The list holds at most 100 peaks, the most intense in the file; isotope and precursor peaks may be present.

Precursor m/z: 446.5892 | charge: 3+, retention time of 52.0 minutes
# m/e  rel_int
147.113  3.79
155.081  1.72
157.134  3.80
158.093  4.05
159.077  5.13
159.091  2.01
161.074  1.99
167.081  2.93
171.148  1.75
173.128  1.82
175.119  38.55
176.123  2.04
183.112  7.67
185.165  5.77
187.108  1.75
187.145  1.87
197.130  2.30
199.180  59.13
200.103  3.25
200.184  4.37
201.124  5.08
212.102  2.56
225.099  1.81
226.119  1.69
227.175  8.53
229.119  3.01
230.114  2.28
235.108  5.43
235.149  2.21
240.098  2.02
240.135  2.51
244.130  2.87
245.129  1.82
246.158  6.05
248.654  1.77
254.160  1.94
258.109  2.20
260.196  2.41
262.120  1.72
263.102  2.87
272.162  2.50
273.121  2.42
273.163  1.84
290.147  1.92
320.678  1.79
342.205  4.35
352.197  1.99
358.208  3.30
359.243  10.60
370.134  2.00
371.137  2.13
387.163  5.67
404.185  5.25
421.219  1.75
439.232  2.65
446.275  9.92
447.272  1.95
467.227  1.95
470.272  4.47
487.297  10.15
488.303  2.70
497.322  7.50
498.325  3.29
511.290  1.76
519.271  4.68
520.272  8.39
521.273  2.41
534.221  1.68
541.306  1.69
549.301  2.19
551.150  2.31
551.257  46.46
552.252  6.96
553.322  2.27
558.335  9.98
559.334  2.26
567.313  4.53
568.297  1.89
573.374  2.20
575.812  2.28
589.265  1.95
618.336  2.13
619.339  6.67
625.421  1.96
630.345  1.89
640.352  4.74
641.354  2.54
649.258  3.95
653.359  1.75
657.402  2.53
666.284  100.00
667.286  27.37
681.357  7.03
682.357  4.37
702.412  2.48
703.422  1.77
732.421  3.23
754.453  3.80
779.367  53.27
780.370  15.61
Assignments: y_1 = 175.119 | y_2 = 246.158 | y_3 = 359.243 | y_4 = 487.297 | y_5 = 558.335 | y_6 = 657.402 | b_3 = 352.197 | b_4 = 439.232 | b_6 = 681.357 | y_1-NH3 = 158.093 | y_4-NH3 = 470.272 | y_5-NH3 = 541.306 | b_2-H2O = 197.130 | b_4-H2O = 421.219 | a_2 = 187.145 | a_6 = 653.359 | y_1 isotope = 176.123 | y_4 isotope = 488.303 | y_5 isotope = 559.334 | b_6 isotope = 682.357
Leading candidate: LTHSLEVAQIAR (confidence 99%)
Modified residues: none
Formula: C58H100N18O18
Theoretical neutral mass: 1336.7463 Da
Mass error: -0.4 ppm
Matched intensity: 18%
Bond coverage: 8 of 11
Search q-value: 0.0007
Protein match: Deoxyguanosinetriphosphate triphosphohydrolase-like protein (dgt, Q1LI89)
Protein positions: 73-84
Species: Cupriavidus metallidurans
Neutral mass: 1336.746 Da
Another precursor seems to contribute: ILDFNDR, 2+, precursor 446.73. Ions: b_2 = 227.175 | y_2 = 290.147 | b_3 = 342.205 | y_3 = 404.185 | y_4 = 551.257 | y_5 = 666.284 | y_6 = 779.367

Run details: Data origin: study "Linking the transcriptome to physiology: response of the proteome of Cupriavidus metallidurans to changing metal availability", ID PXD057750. organism=Cupriavidus metallidurans CH34. Conditions of this sample: medium: Tris-buffered mineral salt medium with sodium gluconate. The digestion used trypsin. Instrument and fragmentation method: Orbitrap Exploris 480, HCD.